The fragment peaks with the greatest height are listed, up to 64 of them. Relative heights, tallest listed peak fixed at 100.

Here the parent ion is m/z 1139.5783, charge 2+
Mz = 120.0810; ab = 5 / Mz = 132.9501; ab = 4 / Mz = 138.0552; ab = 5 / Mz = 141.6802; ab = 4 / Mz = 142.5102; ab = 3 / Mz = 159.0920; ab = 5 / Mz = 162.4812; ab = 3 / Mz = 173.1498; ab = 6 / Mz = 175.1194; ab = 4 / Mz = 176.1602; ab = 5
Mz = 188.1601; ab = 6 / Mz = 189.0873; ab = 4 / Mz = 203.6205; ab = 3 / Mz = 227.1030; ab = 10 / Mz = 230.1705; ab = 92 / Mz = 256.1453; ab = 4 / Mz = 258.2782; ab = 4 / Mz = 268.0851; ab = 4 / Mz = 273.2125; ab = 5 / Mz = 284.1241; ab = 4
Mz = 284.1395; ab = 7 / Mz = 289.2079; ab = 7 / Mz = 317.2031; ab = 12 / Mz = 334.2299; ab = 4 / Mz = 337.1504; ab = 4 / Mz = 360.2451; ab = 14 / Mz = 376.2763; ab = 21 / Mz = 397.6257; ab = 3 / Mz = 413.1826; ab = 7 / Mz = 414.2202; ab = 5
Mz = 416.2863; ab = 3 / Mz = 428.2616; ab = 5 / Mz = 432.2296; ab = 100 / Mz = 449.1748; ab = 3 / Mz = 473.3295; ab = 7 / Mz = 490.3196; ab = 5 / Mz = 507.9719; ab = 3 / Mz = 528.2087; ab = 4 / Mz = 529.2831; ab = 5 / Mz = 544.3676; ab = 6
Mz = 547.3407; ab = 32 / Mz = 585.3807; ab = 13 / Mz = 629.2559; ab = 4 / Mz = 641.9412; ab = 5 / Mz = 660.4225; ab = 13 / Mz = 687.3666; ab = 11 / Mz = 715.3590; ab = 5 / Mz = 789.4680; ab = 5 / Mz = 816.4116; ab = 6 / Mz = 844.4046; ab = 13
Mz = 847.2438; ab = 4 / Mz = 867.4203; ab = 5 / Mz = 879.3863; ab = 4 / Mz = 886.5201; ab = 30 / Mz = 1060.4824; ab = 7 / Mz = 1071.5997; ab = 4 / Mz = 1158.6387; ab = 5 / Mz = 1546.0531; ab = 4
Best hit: (tmt)-SDPWESEFGQPELGNK(tmt)
How sure: almost certain
Mods: a TMT 6/10/11-plex tag on the N-terminus and a TMT 6/10/11-plex tag on K16
Precursor mass error: +4.4 ppm
Matched intensity: 73%
Backbone bonds with an ion: 13 of 15
Protein: Protein prune homolog 2 (Prune2, Q52KR3)
Position in protein: 710-725
Species: Mus musculus
Residues whose order the peaks leave open: S6-E7, G9-Q10
Peak identities:
120.0810  imm. F
159.0920  imm. W
227.1030  internal PE
230.1705  intact tag
256.1453  internal PW-CO
284.1395  internal PW
289.2079  a(1)
317.2031  b(1)
376.2763  y(1)
413.1826  internal PWE
414.2202  b(2)-H2O
432.2296  b(2)
490.3196  y(2)
528.2087  internal DPWE
529.2831  b(3)
547.3407  y(3)
629.2559  internal PWESE
660.4225  y(4)
687.3666  a(4)
715.3590  b(4)
789.4680  y(5)
816.4116  a(5)
844.4046  b(5)
886.5201  y(6)
1060.4824  b(7)
1071.5997  y(8)

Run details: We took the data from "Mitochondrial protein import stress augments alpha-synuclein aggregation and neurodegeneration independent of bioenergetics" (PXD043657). The origin of the sample is Mus musculus. Conditions of this sample: material: spinal cord, Triton X-100 insoluble fraction; extract: 0.5% Triton X-100 insoluble fraction. Proteolysis: trypsin. The mass spectrometer used for acquisition was Orbitrap Fusion Lumos.